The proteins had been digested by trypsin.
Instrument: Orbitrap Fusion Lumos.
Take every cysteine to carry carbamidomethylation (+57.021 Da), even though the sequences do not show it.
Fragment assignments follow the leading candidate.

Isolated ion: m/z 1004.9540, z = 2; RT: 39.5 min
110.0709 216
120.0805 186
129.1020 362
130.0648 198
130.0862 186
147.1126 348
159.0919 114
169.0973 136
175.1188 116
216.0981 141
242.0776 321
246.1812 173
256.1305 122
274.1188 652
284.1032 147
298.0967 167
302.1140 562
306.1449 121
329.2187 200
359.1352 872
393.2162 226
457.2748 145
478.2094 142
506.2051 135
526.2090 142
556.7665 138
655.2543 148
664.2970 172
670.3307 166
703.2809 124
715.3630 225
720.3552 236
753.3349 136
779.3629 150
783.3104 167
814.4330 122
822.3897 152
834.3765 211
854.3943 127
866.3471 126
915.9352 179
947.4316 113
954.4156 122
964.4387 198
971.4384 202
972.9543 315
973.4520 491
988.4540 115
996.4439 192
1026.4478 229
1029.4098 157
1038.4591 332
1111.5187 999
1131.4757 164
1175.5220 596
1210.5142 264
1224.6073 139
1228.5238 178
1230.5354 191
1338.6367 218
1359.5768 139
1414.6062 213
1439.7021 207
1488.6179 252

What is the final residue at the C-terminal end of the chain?
K = lysine.

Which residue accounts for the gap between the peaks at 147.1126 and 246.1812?
A difference of 99.0686 is observed; it matches valine (V), residue mass 99.0684.

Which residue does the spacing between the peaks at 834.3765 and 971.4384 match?
Gap: 137.0619 | Match: histidine (H) | Residue mass: 137.0589

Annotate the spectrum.
- y1 +K, 147.1126
- y2 +V, 246.1812
- y3 +M[Oxidation], 393.2162
- y6 +EEQ, 779.3629
- y8 +CV, 1038.4591
- y9 +H, 1175.5220
- y14++, 854.3943
- y15++ +W, 947.4316
- b2 +DW, 302.1140
- b3 +G, 359.1352
- b4 +F, 506.2051
- b7 +TNI, 834.3765
- b8 +H, 971.4384
- b9 +C, 1131.4757
- b10 +V, 1230.5354
- b11 +E, 1359.5768
- b12 +E, 1488.6179
- y1-H2O, 129.1020
- y1-NH3, 130.0862
- y3-CH4SO, 329.2187
- y4-CH4SO, 457.2748
- y6-CH4SO, 715.3630
- y7-CH4SO, 814.4330
- y9-CH4SO, 1111.5187
- y10-CH4SO, 1224.6073
- y12-CH4SO, 1439.7021
- b2-H2O, 284.1032
- b6-H2O, 703.2809
- b8-NH3, 954.4156
- a2, 274.1188
- a4, 478.2094
- prec-CH4SO++, 972.9543
- prec-NH3++, 996.4439
- int(TN), 216.0981
- int(HC), 298.0967
- int(GFT), 306.1449
- int(HCVE), 526.2090
- imm H, 110.0709
- imm F, 120.0805
- imm W, 159.0919
- prec-CH4SO++ isotope, 973.4520

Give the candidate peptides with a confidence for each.
DWGFTNIHCVEEQM[Oxidation]VK, 0.90

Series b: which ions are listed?
b2, b3, b4, b7, b8, b9, b10, b11 and b12.

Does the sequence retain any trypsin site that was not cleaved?
No missed sites.